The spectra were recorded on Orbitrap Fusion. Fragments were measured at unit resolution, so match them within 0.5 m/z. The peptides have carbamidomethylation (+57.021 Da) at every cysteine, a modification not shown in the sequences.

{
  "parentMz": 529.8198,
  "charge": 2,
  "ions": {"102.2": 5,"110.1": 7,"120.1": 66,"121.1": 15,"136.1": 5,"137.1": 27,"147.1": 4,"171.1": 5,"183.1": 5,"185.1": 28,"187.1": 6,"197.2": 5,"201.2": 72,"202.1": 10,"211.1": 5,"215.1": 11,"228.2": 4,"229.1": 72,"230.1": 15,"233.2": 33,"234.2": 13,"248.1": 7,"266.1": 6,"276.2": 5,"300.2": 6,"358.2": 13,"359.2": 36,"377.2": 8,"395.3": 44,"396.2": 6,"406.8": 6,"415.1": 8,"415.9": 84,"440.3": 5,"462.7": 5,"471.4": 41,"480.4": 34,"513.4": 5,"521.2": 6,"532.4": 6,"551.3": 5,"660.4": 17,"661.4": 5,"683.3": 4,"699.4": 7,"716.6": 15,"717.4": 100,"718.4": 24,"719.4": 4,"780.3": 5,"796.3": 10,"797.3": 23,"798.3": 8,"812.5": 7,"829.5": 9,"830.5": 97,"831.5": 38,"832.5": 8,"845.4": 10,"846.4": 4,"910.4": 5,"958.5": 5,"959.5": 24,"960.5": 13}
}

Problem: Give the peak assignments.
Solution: y1 (185.1), y3 (395.3), y4^2+ (266.1), y5 (660.4), y6 (717.4), y6^2+ (359.2), y7 (830.5), y7^2+ (415.9), y8 (959.5), y8^2+ (480.4), b2 (229.1), y3-H2O (377.2), y4-H2O (513.4), y6-H2O (699.4), y7-H2O (812.5), b2-H2O (211.1), a2 (201.2), y3 isotope (396.2), y5 isotope (661.4), y6 isotope (718.4), y7 isotope (831.5), y8 isotope (960.5)

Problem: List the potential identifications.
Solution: VELGEK[Label:13C(6)15N(2)]PLR[Label:13C(6)15N(4)]
Reliability: 99%
Runners-up: none close

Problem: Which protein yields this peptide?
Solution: Extended synaptotagmin-1 (ESYT1, Q9BSJ8), residues 184 to 192.

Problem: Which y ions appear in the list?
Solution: y1, y3, y4, y5, y6, y7 and y8.

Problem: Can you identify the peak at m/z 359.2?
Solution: The peak at m/z 359.2 is y6^2+: the last 6 residues (GEKPLR), charge 2+.